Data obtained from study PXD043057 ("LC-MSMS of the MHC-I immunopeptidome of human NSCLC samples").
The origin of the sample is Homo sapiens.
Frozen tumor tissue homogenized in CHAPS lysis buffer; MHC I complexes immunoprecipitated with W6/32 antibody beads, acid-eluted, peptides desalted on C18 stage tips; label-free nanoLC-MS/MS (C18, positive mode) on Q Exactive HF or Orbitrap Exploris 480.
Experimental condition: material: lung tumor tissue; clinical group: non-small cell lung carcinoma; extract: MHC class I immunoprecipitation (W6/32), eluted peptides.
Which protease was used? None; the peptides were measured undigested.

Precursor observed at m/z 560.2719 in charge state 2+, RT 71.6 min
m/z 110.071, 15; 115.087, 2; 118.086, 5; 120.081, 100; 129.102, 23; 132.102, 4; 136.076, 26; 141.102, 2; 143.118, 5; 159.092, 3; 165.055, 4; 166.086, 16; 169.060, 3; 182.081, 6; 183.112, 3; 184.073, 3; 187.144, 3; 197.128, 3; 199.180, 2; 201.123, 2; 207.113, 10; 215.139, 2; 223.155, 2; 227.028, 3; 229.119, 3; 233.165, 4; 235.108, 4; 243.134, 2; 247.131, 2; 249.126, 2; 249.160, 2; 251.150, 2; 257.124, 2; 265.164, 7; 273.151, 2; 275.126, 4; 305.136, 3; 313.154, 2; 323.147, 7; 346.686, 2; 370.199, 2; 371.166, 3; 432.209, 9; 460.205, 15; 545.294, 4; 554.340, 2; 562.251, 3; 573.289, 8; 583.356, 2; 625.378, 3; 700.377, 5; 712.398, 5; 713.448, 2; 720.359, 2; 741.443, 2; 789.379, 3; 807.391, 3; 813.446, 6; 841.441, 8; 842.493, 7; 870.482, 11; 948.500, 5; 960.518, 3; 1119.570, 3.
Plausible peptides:
- GQHHIFSFF (very strong, 99%)
PTMs: none; Formula: C55H70N14O12; Calculated mass: 1118.5298 Da; Taxon: Homo sapiens; Precursor neutral mass: 1118.529 Da; Stretches of unproven order: G1-H3
Marked peaks: 166.086 -> y1 | 313.154 -> y2 | 323.147 -> b3 | 460.205 -> b4 | 573.289 -> b5 | 720.359 -> b6 | 807.391 -> b7 | 169.060 -> b2-NH3 | 305.136 -> b3-H2O | 789.379 -> b7-H2O | 432.209 -> a4 | 545.294 -> a5 | 207.113 -> FS-CO internal | 223.155 -> HI-CO internal | 235.108 -> FS internal | 247.131 -> HH-CO internal | 251.150 -> HI internal | 275.126 -> HH internal | 110.071 -> immonium H | 120.081 -> immonium F